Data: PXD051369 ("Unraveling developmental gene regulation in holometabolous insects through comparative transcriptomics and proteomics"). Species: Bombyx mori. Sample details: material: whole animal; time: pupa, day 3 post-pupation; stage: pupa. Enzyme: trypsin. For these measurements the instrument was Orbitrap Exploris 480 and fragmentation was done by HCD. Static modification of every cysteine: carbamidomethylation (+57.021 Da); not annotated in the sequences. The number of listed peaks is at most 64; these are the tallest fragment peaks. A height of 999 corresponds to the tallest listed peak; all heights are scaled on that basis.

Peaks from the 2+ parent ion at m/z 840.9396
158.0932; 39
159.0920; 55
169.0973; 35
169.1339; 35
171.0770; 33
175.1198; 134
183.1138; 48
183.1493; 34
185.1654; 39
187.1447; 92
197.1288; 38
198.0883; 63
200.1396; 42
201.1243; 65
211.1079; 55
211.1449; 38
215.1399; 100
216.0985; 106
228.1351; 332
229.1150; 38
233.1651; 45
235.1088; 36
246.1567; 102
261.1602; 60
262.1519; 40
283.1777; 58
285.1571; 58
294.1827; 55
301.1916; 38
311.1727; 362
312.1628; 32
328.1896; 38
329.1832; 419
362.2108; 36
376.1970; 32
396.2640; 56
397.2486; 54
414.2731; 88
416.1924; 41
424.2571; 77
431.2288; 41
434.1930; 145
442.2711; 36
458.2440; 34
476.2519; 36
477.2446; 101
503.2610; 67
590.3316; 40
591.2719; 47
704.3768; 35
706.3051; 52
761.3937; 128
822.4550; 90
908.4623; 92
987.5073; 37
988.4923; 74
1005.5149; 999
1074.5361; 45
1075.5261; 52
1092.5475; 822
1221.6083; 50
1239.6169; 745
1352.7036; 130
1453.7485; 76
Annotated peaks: y1-NH3 (158.0932), y1 (175.1198), int(TL-CO) (187.1447), int(TL-H2O) (197.1288), int(NT-H2O) (198.0883), a2 (200.1396), b2-NH3 (211.1079), int(TL) (215.1399), int(NT) (216.0985), b2 (228.1351), int(LF-CO) (233.1651), int(FS) (235.1088), int(LF) (261.1602), y2 (262.1519), int(GNI) (285.1571), a3 (301.1916), b3-H2O (311.1727), b3 (329.1832), int(TLF) (362.2108), y3 (376.1970), a4 (414.2731), int(PFGN) (416.1924), b4-H2O (424.2571), b4 (442.2711), int(NTLF) (476.2519), y4 (477.2446), y9++ (503.2610), y5 (590.3316), y6 (704.3768), y7 (761.3937), y8 (908.4623), y9-H2O (987.5073), y9-NH3 (988.4923), y9 (1005.5149), b10-NH3 (1074.5361), y10-NH3 (1075.5261), y10 (1092.5475), y11-H2O (1221.6083), y11 (1239.6169), y12 (1352.7036), y13 (1453.7485)
Top candidate: LNTLFSPFGNITNSR (confident, 99%)
PTMs: none | Calculated mass: 1679.8631 Da | Precursor error: +0.9 ppm | Protein match: RRM domain-containing protein (A0A8R2R432) | Precursor neutral mass: 1679.865 Da | Residues whose order the peaks leave open: L1-N2